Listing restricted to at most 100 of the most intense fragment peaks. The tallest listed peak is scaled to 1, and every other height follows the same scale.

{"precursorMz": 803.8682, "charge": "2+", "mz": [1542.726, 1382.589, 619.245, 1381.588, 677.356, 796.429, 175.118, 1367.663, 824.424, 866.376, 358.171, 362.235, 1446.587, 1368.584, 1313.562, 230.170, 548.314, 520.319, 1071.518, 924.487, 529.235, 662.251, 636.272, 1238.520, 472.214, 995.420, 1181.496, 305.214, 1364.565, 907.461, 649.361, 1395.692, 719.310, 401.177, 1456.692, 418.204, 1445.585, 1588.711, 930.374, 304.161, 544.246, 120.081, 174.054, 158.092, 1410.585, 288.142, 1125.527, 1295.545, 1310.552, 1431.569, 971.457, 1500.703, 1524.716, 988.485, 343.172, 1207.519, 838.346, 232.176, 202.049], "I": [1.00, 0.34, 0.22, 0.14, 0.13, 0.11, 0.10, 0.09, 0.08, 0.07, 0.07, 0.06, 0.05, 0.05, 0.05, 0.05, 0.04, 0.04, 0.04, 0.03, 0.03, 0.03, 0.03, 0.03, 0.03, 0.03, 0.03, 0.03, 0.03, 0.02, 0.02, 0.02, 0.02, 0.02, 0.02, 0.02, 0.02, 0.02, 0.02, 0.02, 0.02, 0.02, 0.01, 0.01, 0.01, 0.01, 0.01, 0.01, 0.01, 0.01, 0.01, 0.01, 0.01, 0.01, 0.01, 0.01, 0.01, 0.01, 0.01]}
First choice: [TMTpro]-GWEFM[Oxidation]W[Dioxidation]NER [good]
PTMs: a TMTpro tag on the N-terminus, oxidation on M5 and dioxidation on W6
Peaks accounted for:
120.081  imm F
158.092  y1-NH3
175.118  y1
304.161  y2
305.214  intact tag
362.235  b1
401.177  y3-NH3
418.204  y3
520.319  a2
548.314  b2
619.245  y4-NH3
636.272  y4
649.361  a3
677.356  b3
719.310  y5-CH4SO
796.429  a4
824.424  b4
866.376  y6-CH4SO
907.461  b5-CH4SO
930.374  y6
971.457  b5
995.420  y7-CH4SO
1125.527  b6-CH4SO
1181.496  y8-CH4SO

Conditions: This one is from Mus musculus. Conditions of this sample: strain: C57BL/6J; genotype: wild type; mixed in run: ages 6, 15, 24 and 30 months. The proteins underwent trypsin digestion. For these measurements the instrument was Orbitrap Fusion Lumos.